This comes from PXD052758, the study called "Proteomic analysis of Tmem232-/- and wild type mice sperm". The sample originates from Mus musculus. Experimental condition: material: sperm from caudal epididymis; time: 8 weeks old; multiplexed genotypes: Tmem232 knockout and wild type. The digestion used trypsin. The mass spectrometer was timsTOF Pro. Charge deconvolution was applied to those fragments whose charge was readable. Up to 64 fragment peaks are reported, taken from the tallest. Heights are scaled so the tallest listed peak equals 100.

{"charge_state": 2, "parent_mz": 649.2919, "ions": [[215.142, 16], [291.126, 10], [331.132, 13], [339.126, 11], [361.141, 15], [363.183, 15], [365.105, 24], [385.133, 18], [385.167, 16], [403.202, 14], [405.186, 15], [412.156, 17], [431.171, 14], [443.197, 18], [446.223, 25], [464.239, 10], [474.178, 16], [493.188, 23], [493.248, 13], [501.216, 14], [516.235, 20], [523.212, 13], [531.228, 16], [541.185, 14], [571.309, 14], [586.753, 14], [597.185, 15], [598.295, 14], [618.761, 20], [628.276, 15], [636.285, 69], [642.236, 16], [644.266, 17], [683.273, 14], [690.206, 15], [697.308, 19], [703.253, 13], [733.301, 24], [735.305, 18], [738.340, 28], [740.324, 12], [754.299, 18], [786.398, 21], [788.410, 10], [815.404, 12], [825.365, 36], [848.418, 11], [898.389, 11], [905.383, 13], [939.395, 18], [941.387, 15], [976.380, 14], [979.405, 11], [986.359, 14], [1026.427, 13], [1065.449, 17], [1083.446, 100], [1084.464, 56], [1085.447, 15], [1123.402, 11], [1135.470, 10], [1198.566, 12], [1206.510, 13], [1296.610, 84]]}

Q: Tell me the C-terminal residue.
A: Lysine, written K.

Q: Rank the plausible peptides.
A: TLGSDSTGDTSEK, 99%

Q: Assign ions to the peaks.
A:
b2	215.142
y3	363.183
y4-18	446.223
y4	464.239
y6	636.285
y9	939.395
y10	1026.427
y11-18	1065.449
y11	1083.446

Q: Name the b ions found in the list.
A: b2.